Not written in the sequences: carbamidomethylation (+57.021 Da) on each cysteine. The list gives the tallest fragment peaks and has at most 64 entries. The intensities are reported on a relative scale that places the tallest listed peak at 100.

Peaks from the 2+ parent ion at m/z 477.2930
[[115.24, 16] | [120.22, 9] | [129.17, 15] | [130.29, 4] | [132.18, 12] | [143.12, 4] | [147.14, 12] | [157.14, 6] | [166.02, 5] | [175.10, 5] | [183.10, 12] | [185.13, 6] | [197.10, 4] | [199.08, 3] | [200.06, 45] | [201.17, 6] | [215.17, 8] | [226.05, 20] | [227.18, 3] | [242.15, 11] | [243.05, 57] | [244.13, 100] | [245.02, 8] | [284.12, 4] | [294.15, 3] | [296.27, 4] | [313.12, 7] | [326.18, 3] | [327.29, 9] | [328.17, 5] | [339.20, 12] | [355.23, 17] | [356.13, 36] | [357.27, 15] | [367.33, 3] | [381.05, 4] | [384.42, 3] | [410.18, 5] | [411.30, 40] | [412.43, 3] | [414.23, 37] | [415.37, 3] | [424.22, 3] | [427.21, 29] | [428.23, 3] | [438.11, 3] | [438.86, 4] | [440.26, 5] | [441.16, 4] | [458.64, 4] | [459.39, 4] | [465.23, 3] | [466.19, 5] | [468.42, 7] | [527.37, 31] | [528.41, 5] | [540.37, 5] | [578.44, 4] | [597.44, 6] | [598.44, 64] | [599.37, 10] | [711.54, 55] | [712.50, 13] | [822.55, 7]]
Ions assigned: [(115.24, "b1"), (129.17, "y1-H2O"), (147.14, "y1"), (215.17, "a2"), (226.05, "b2-NH3"), (243.05, "b2"), (244.13, "y2"), (339.20, "b3-NH3"), (356.13, "b3"), (357.27, "y3"), (410.18, "b4-NH3"), (414.23, "y4"), (415.37, "y4 isotope"), (427.21, "b4"), (428.23, "b4 isotope"), (527.37, "y5"), (528.41, "y5 isotope"), (540.37, "b5"), (597.44, "b6"), (598.44, "y6"), (599.37, "y6 isotope"), (711.54, "y7"), (712.50, "y7 isotope"), (822.55, "y8-NH3")]
Best match: (carb)-AQLAIGLPK, probability 0.90
Mass error: +0.9 ppm; Cleavages seen: 8 of 8; Neutral mass: 952.571 Da; Order not fixed by the main ion series: none

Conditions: The sample comes from Methylorubrum extorquens PA1. Proteins were cut into peptides with trypsin. Run on Orbitrap Fusion, fragmented with HCD. Fragment m/z values are accurate only to about 0.5.